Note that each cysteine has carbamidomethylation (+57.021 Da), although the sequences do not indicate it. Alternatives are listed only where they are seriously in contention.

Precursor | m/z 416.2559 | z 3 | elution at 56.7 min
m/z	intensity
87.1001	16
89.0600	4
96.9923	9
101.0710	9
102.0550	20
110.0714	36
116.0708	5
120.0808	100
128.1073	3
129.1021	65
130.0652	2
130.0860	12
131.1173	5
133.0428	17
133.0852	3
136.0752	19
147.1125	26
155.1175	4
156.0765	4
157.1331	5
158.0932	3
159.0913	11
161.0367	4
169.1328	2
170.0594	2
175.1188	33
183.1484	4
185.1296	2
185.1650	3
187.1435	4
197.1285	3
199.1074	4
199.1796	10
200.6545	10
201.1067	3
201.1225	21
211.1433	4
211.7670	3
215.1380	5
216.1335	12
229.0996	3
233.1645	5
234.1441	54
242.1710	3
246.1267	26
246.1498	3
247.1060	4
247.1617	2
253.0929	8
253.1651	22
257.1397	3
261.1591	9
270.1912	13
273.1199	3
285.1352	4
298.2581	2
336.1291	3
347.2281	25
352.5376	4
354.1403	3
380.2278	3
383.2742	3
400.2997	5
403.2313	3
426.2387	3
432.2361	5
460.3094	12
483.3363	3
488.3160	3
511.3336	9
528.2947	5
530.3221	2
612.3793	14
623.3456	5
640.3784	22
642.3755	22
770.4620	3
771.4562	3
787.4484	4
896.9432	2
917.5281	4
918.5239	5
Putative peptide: LRLQEFLLSK (confident)
Modified residues: none | Species: Homo sapiens | Order not shown by the fragments: L1-R2
Assignments: 120.0808 is immonium F, 129.1021 is y(1)-H2O, 234.1441 is y(2), 147.1125 is y(1), 347.2281 is y(3), 640.3784 is b(5), 253.1651 is b(2)-NH3, 102.0550 is immonium E, 612.3793 is a(5), 270.1912 is b(2), 130.0860 is y(1)-NH3, 216.1335 is y(2)-H2O, 460.3094 is y(4), 511.3336 is b(4), 101.0710 is immonium Q, 623.3456 is b(5)-NH3, 787.4484 is b(6), 383.2742 is b(3), 483.3363 is a(4), 247.1617 is b(4)-H2O^2

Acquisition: In terms of species, the sample is from Homo sapiens. The study examines how stable lentiviral overexpression of HDAC5 changes the proteome of four urothelial carcinoma cell lines (RT112, VM-Cub-1, SW1710, UM-UC-3), each compared with its vector-only control. A benign immortalized urothelial cell line (HBLAK) with vector only was included as a non-cancerous reference. The sample: strain: SW1710; material: cultured cells; genotype: HDAC5 overexpression (lentiviral); health: urothelial carcinoma; medium: DMEM GlutaMAX with 10% fetal calf serum. Digestion was done with trypsin. Mass spectrometer: Q Exactive. Fragmentation method: HCD.